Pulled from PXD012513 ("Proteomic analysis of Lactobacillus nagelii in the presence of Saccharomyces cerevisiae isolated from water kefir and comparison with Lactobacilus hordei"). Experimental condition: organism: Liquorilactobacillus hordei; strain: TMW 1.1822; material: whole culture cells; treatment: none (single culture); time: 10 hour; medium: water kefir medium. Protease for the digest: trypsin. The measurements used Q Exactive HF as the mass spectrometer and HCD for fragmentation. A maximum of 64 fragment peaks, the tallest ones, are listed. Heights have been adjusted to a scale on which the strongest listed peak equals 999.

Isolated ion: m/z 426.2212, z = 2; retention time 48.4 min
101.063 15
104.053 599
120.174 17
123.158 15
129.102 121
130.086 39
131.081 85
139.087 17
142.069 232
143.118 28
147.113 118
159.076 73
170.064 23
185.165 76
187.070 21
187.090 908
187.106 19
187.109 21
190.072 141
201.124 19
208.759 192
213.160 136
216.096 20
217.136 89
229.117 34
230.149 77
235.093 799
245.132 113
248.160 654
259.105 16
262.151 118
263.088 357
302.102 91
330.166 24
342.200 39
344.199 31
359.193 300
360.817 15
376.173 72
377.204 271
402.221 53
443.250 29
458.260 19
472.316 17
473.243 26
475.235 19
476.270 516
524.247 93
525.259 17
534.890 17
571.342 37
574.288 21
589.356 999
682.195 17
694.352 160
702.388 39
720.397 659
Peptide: MMIVETK
ID confidence: almost certain
Alternative assignments: -
Mods: none | Formula: C36H66N8O11S2 | Theoretical neutral mass: 850.4292 Da | Error: -1.6 ppm | Explained intensity: 72% | Bond coverage: 6 of 6 | Protein match: S9 family serine peptidase (BSQ49_04755, A0A3Q8CLR4) | Residues: 1-7 | Residues whose order the peaks leave open: none
Peaks accounted for:
104.053: M immonium
129.102: y1-H2O
130.086: y1-NH3
147.113: y1
185.165: int(IV-CO)
201.124: int(VE-CO)
213.160: int(IV)
217.136: int(MI-CO)
229.117: int(VE)
230.149: y2-H2O
235.093: a2
245.132: int(MI)
248.160: y2
263.088: b2
330.166: int(VET)
342.200: int(IVE)
344.199: int(MIV)
359.193: y3-H2O
376.173: b3
377.204: y3
443.250: int(IVET)
458.260: y4-H2O
473.243: int(MIVE)
476.270: y4
571.342: y5-H2O
589.356: y5
702.388: y6-H2O
720.397: y6